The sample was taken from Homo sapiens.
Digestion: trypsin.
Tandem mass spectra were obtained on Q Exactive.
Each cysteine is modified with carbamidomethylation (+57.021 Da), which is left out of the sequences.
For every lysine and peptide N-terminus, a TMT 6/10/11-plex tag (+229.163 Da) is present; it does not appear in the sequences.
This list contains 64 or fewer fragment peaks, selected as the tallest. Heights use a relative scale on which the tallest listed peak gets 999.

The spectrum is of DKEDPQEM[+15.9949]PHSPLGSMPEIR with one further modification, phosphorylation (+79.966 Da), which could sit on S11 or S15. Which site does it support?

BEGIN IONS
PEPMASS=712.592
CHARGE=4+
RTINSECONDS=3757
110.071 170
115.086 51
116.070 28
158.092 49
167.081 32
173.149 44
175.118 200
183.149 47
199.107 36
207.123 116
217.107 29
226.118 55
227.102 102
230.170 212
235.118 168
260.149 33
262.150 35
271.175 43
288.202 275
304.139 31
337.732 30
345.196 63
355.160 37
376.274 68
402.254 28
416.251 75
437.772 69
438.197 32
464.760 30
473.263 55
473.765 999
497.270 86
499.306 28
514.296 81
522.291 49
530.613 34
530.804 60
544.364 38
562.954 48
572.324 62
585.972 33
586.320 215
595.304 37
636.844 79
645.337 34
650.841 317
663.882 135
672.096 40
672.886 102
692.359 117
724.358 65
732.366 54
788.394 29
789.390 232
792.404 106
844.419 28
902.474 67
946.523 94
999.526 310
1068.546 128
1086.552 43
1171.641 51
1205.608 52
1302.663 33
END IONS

Take y7 at 789.390, y8 at 902.474 and y9 at 999.526: this evidence fits S11 and not S15. Site assignment: S11 (DKEDPQEM[+15.9949]PHS[+79.9663]PLGSMPEIR).

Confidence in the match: 99%
Ions assigned: 473.765 -> b4++, 650.841 -> b7++, 999.526 -> y9, 288.202 -> y2, 789.390 -> y7, 586.320 -> b6++, 230.170 -> intact tag, 175.118 -> y1, 110.071 -> imm(H), 235.118 -> int. PH, 1068.546 -> y10-H3PO4, 207.123 -> int. PH-CO, 227.102 -> int. PE, 946.523 -> b4, 497.270 -> y4-NH3, 514.296 -> y4, 416.251 -> b3++, 902.474 -> y8, 724.358 -> b8++, 345.196 -> b1, 226.118 -> int. PQ, 732.366 -> y6, 1205.608 -> y11-H3PO4, 1171.641 -> b6, 522.291 -> b5++, 158.092 -> y1-NH3, 271.175 -> y2-NH3, 355.160 -> int. PQE, 199.107 -> int. PE-CO, 645.337 -> y5, 1302.663 -> y12-H3PO4, 464.760 -> b4-H2O++